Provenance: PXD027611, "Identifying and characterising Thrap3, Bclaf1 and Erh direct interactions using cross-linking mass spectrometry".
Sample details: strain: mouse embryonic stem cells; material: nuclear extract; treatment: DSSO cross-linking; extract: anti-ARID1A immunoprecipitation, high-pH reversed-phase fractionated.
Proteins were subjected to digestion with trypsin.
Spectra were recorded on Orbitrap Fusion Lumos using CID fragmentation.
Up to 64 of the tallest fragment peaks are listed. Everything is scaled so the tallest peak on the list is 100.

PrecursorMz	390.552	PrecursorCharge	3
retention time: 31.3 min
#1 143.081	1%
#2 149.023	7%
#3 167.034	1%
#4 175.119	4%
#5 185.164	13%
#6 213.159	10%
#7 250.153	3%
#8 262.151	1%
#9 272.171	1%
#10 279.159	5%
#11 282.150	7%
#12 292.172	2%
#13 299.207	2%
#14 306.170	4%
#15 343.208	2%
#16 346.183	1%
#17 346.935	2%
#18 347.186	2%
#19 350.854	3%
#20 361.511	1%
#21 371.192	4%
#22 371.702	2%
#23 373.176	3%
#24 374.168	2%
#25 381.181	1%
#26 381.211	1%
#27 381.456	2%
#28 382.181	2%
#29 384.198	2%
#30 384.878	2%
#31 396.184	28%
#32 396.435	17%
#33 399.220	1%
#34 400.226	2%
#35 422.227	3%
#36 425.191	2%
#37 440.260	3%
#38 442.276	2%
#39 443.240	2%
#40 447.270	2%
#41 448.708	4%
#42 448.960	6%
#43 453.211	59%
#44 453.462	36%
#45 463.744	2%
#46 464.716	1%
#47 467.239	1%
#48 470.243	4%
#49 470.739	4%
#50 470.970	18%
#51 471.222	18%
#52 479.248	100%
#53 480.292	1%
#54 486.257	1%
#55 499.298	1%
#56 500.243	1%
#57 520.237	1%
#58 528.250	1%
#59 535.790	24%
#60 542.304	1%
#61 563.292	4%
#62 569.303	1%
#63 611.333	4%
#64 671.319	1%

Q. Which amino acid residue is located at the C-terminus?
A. R, that is, arginine.

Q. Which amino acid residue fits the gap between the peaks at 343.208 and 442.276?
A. The match is valine (V): gap 99.068, residue mass 99.068.

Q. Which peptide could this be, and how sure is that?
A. VLNTHYVAPR
Chance of being right: 0.99

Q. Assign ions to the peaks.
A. 175.119 (y1), 185.164 (a2), 213.159 (b2), 272.171 (y2), 299.207 (a3), 343.208 (y3), 371.702 (y6^2+), 384.878 (precursor-17^3+), 422.227 (y7^2+), 442.276 (y4), 470.243 (y8-18^2+), 470.739 (y8-17^2+), 479.248 (y8^2+), 535.790 (y9^2+)

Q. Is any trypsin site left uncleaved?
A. The peptide contains none.